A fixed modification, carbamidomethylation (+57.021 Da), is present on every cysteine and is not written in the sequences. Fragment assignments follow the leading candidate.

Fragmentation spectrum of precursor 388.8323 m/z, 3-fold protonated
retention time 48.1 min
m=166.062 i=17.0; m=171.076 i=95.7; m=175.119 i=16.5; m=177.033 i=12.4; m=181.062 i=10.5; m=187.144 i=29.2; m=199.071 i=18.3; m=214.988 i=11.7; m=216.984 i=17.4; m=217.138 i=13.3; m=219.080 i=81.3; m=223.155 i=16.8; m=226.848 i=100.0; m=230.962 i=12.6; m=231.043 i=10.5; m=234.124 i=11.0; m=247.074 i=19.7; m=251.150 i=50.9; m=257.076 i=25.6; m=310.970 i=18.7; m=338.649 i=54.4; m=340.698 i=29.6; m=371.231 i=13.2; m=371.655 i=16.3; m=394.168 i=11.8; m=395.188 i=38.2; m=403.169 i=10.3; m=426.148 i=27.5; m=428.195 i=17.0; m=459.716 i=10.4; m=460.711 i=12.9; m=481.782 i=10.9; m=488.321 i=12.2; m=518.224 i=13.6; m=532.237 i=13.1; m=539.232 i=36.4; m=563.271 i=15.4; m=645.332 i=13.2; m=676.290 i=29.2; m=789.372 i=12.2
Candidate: unidentified

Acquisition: Origin (species): Escherichia coli. The proteins had been digested by trypsin. Fragmentation: HCD.